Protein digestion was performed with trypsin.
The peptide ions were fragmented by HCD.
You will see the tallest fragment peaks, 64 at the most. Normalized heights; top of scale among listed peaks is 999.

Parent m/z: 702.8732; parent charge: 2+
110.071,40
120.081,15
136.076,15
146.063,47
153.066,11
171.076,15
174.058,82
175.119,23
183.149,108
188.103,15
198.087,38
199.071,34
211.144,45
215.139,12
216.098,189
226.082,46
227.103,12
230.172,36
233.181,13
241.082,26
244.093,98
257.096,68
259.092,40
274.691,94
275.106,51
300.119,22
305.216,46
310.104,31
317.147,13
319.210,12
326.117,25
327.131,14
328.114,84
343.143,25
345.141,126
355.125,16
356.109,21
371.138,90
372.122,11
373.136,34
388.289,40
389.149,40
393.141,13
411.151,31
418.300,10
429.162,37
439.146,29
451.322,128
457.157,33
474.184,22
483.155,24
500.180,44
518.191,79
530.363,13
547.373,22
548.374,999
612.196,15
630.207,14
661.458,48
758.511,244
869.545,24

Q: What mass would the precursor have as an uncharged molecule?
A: 1403.732 Da, found by subtracting 1.00728 from the m/z and multiplying the difference by 2.

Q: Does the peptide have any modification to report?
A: Yes, acetylation on the N-terminus and a TMTpro tag on K9.

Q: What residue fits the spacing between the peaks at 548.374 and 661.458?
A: The gap is 113.084, which matches leucine or isoleucine (L/I), residue mass 113.084.

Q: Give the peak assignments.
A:
y(2)	548.374
y(4)	758.511
int TN	216.098
y(1)	451.322
int TNE	345.141
int PL-CO	183.149
int NE	244.093
b(3)-H2O	371.138
b(1)	174.058
b(4)	518.191
b(2)-H2O	257.096
b(2)	275.106
y(3)	661.458
a(1)	146.063
whole tag	305.216
int NE-H2O	226.082
int PL	211.144
b(4)-H2O	500.180
int EE	259.092
b(3)	389.149
int TN-H2O	198.087
int NEE	373.136
int EE-H2O	241.082
y(5)-H2O	869.545
int TNEE	474.184
int NEE-H2O	355.125
int TN-CO	188.103
b(5)-NH3	630.207
int TNE-H2O	327.131
y(2)-H2O	530.363
int EP	227.103
b(3)-NH3	372.122

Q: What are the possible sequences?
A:
* (ac)-MTNEEPLPK(tmtpro) | 0.99

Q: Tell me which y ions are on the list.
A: y1, y2, y3 and y4.

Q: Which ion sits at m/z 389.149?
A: The signal at m/z 389.149 corresponds to b(3), namely the first 3 residues (MTN), charge 1+.